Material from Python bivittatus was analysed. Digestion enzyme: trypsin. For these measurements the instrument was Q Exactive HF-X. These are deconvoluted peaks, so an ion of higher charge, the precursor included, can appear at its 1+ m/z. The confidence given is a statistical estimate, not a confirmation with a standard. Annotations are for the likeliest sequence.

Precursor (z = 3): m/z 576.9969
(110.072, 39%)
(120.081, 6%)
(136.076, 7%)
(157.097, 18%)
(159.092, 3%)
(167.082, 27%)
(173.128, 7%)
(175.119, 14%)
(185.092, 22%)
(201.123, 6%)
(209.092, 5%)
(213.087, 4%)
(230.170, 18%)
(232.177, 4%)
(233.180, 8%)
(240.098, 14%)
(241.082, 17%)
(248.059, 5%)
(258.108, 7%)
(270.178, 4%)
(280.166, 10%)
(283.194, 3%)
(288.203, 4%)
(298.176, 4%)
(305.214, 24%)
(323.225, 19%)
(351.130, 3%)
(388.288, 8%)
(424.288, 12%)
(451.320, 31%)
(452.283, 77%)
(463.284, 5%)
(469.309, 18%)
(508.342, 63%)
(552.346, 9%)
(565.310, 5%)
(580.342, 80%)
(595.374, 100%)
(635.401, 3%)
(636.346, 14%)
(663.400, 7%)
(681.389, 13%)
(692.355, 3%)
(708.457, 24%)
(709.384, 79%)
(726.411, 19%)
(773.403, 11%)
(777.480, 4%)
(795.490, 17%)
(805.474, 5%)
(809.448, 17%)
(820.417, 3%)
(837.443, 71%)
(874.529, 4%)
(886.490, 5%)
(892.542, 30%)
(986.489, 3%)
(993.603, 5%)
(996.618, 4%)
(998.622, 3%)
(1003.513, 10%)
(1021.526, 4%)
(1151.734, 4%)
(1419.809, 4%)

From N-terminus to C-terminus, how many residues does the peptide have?
Peptide length = 10 residues.

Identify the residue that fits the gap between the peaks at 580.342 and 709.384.
The residue matching the gap of 129.042 is glutamate (E), residue mass 129.043.

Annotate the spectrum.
{"y1 +K[TMTpro]": 451.320, "y2 +G": 508.342, "y3 +S": 595.374, "y4 +L": 708.457, "y5 +S": 795.490, "y6 +P": 892.542, "b1 +[TMTpro]-F": 452.283, "b2 +Q": 580.342, "b3 +E": 709.384, "b4 +Q": 837.443, "b6 +PS": 1021.526, "y5-H2O": 777.480, "y6-H2O": 874.529, "b3-NH3": 692.355, "b4-NH3": 820.417, "b6-H2O": 1003.513, "a1": 424.288, "a2": 552.346, "a3": 681.389, "a4": 809.448, "internal PS-CO": 157.097, "internal PS-H2O": 167.082, "internal SL-CO": 173.128, "internal PS": 185.092, "internal SL": 201.123, "internal QE-H2O": 240.098, "internal QE": 258.108, "internal PSL-H2O": 280.166, "internal PSL": 298.176, "imm F": 120.081, "cleaved tag": 305.214}

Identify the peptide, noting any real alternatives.
[TMTpro]-FQEQPSLSGK[TMTpro]
Confidence: very strong

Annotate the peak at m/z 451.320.
Peak at m/z 451.320, assigned y1: the last residue (K), charge 1+.

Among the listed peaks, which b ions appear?
b1, b2, b3, b4 and b6.

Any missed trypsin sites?
There are none.